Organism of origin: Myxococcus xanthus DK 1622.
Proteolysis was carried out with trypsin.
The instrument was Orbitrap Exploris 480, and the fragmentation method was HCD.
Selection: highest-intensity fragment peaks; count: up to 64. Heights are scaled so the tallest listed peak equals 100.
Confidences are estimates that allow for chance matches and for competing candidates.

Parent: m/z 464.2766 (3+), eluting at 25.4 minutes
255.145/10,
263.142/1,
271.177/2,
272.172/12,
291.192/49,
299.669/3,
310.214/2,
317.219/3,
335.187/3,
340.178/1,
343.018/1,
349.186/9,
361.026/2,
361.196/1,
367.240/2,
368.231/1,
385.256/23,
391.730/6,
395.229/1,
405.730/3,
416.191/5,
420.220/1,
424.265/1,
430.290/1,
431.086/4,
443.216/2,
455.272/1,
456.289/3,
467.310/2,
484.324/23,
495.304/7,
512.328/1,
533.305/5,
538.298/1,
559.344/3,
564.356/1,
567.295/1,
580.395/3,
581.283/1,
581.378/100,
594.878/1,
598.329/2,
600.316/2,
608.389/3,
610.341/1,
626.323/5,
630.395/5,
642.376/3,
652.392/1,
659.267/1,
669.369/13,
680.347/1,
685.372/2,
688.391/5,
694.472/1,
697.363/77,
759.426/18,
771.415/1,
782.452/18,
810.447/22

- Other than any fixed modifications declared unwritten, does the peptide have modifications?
  None.

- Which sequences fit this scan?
  SDGRPLAIPVIPR [99%]

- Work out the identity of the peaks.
  y2-NH3	255.145
y2	272.172
y5++	291.192
internal IPV	310.214
b7-H2O++	340.178
b7++	349.186
y3-NH3	368.231
y3	385.256
b8++	405.730
b4	416.191
internal GRPL	424.265
y4	484.324
y5-NH3	564.356
y5	581.378
y11++	594.878
a6	598.329
b6	626.323
y12++	652.392
a7	669.369
b7	697.363
a8	782.452
b8	810.447
Looks chimeric with: GLAEEILGK [z=2] - y3 317.219, y5 559.344, y6 688.391, y7 759.426